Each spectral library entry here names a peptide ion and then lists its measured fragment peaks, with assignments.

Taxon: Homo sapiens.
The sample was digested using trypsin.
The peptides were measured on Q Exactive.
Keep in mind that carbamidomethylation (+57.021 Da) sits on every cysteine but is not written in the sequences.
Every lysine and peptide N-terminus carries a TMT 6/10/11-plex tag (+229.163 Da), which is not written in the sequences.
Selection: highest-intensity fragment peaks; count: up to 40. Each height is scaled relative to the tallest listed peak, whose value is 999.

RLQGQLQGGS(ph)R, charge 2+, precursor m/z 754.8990
110.07: 61
112.09: 52 (R-17 immonium)
175.12: 117 (y1)
175.16: 50
176.16: 54
188.16: 65
230.17: 238 (whole tag)
248.18: 202
319.20: 64
344.25: 169
358.18: 57 (y4-98)
369.24: 104
386.27: 76 (b1)
406.75: 79 (b5^2+)
527.32: 51 (b7^2+)
610.39: 58 (b3-17)
618.33: 62
627.35: 83
675.89: 160
682.39: 49
684.44: 51 (b4)
684.90: 92
696.90: 99
697.39: 681
705.91: 999 (parent-98^2+)
714.91: 174
767.48: 51
784.41: 59 (y8-98)
795.47: 125 (b5-17)
812.49: 85 (b5)
897.58: 95 (a6)
925.58: 50 (b6)
1025.55: 138 (y10-98)
1036.61: 67 (b7-17)
1053.63: 53 (b7)
1192.66: 52
1218.66: 48
1235.66: 101
1253.71: 57
1254.70: 50
Confidence: secure, 99%